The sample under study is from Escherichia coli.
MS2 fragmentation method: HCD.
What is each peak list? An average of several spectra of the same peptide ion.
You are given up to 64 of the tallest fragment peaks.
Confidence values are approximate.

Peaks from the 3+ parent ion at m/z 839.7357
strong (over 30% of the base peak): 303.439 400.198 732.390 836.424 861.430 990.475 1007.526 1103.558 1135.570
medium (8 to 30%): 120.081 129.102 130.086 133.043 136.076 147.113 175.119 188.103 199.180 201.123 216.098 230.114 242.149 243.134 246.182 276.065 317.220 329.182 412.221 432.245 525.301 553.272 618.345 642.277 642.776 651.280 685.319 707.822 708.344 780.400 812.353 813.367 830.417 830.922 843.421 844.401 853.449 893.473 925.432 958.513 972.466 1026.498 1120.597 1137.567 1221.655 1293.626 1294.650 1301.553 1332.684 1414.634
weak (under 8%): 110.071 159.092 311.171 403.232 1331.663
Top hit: NTLLHEQW[Trp->Kynurenin]C[Carbamidomethyl]DLLEENSVDAVK
ID confidence: 0.99
Molecular formula: C107H169N29O39S
Theoretical neutral mass: 2516.1853 Da
Intensity explained: 57%
Order taken from the database: N1-T2, L4-Q7, S16-V17
Peak identities:
* 147.11 = y1
* 246.18 = y2
* 317.22 = y3
* 432.25 = y4
* 618.35 = y6
* 732.39 = y7
* 861.43 = y8
* 990.48 = y9
* 1103.56 = y10
* 1331.66 = y12
* 216.10 = b2
* 329.18 = b3
* 836.42 = b7
* 1026.50 = b8
* 1301.55 = b10
* 651.28 = b10 2+
* 1414.63 = b11
* 707.82 = b11 2+
* 129.10 = y1-H2O
* 130.09 = y1-NH3
* 843.42 = y8-H2O
* 844.40 = y8-NH3
* 972.47 = y9-H2O
* 311.17 = b3-H2O
* 642.28 = b10-H2O 2+
* 642.78 = b10-NH3 2+
* 188.10 = a2
* 243.13 = LE internal
* 276.07 = C[Carbamidomethyl]D internal
* 110.07 = H immonium
* 133.04 = C(cam) immonium
* 159.09 = W immonium
* 1332.68 = y12 isotope